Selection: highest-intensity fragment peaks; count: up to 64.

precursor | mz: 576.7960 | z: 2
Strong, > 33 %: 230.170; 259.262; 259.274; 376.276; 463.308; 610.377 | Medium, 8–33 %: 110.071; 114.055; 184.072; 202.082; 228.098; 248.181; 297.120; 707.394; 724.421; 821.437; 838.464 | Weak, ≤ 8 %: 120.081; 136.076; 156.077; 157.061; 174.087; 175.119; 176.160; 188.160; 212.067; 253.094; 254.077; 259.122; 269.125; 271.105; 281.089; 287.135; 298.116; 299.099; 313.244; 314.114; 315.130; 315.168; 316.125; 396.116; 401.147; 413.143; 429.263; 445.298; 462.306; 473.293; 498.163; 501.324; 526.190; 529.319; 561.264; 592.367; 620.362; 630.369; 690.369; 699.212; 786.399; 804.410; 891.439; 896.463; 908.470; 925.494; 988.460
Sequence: [Acetyl]-ANSNNFSK[TMT6plex] - very high, 99%
Formula: C46[13C]4H78N13[15N]O17
Error: +0.0 ppm
Bonds covered: 7 of 7
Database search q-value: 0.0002
Precursor neutral mass: 1151.577 Da
Residues the ladder does not order: none
Labelled peaks: 376.276 y1 | 463.308 y2 | 610.377 y3 | 724.421 y4 | 838.464 y5 | 925.494 y6 | 114.055 b1 | 228.098 b2 | 315.130 b3 | 445.298 y2-H2O | 592.367 y3-H2O | 707.394 y4-NH3 | 821.437 y5-NH3 | 908.470 y6-NH3 | 297.120 b3-H2O | 526.190 b5-NH3 | 287.135 a3 | 174.087 int(NS-CO) | 184.072 int(NS-H2O) | 202.082 int(NS) | 298.116 int(NSN-H2O) | 316.125 int(NSN) | 120.081 immonium F | 230.170 whole tag

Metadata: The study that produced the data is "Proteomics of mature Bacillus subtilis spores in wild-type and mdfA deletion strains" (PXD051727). Sample source (organism): Bacillus subtilis PY79. Experimental condition: strain: PY79; material: mature spores; extract: high pH reversed-phase peptide fraction; fraction: 2. The enzyme used for digestion was trypsin. The data come from Orbitrap Fusion.